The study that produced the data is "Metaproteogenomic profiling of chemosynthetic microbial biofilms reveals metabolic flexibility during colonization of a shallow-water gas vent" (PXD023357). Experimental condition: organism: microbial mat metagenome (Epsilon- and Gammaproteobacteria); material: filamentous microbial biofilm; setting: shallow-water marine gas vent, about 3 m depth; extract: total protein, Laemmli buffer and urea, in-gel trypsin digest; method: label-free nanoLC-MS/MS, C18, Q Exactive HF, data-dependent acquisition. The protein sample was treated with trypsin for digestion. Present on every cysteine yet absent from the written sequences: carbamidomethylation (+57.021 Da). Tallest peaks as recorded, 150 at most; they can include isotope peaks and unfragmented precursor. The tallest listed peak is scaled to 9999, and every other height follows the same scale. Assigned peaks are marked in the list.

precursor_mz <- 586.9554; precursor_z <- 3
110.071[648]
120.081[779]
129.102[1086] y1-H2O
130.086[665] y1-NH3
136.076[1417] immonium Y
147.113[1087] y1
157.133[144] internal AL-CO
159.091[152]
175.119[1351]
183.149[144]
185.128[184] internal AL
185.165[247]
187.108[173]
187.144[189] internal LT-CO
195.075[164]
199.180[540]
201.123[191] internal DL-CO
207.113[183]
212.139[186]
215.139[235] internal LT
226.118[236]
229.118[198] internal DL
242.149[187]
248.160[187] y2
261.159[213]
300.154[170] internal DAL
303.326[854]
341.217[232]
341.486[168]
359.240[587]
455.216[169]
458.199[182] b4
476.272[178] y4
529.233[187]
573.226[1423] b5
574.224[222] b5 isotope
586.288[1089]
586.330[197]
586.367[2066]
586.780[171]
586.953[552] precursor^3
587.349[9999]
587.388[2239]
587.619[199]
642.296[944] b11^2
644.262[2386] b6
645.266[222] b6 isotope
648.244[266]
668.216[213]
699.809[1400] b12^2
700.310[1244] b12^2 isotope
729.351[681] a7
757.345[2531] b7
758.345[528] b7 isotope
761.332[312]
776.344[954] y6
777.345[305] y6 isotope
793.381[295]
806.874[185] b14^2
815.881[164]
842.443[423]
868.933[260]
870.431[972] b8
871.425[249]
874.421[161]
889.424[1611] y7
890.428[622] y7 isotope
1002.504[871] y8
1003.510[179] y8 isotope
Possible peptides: {"DRGEDALIIYDDLTK + a sodium ion in place of a proton (+21.982 Da) (site open)": "90%"}
Precursor neutral mass: 1757.844 Da